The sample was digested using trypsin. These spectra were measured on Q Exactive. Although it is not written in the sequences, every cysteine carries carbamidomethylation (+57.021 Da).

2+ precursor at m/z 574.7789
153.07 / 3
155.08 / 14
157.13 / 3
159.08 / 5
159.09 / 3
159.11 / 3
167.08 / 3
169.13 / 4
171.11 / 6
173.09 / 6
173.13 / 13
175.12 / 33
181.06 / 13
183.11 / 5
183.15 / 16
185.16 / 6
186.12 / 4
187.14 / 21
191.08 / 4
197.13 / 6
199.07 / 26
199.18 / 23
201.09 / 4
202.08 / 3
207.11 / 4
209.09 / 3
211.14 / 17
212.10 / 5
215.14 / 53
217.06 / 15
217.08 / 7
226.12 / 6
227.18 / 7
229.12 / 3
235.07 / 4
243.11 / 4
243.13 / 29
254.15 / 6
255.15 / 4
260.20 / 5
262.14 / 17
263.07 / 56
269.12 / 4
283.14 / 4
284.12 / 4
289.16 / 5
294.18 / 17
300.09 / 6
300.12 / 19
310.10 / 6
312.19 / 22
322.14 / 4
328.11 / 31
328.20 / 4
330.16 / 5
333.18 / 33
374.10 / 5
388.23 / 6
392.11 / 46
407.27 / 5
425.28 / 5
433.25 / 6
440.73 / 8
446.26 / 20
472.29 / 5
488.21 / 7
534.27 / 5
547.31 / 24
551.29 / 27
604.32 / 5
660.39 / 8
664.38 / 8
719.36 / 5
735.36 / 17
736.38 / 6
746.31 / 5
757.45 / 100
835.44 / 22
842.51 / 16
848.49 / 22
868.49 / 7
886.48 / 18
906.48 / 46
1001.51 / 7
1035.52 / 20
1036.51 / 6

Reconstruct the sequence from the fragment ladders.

With a charge of 2+, the precursor at m/z 574.7789 amounts to 1147.543 Da as a neutral molecule.

Starting from water plus a proton (19.018), the y series reads from the C-terminus:
y2 262.14: +243.12 = a gap, perhaps D + K, or R + S
y3 333.18: +71.04 = A
y4 446.26: +113.08 = L/I
y5 547.31: +101.05 = T
y6 660.39: +113.08 = L/I
y7 757.45: +97.06 = P
y8 886.48: +129.03 = E
y9 1001.51: +115.03 = D
Beyond the last y ion, up to the whole peptide (MH+): 147.04 = M(+15.99)

The b-ion series, read from the N-terminus, with a start of 1.007 (one proton):
b2 263.07: +262.06 = a gap, perhaps D + M(+15.99), or M + M
b3 392.11: +129.04 = E

From these steps alone: M[Oxidation]DEPLTLA[243.12 Da]. L stands for leucine or isoleucine, which have the same mass.

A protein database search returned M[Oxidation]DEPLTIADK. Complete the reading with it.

DK accounts for the 243.12 gap (calc. 243.122).
Total: 1147.543 Da calculated, 1147.543 Da from the precursor.

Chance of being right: 0.99
Assignments:
  199.07 b(2)-CH4SO
  235.07 a(2)
  262.14 y(2)
  263.07 b(2)
  294.18 internal PLT-H2O
  312.19 internal PLT
  328.11 b(3)-CH4SO
  333.18 y(3)
  374.10 b(3)-H2O
  392.11 b(3)
  425.28 internal PLTI
  446.26 y(4)
  547.31 y(5)
  660.39 y(6)
  757.45 y(7)
  868.49 y(8)-H2O
  886.48 y(8)
  1001.51 y(9)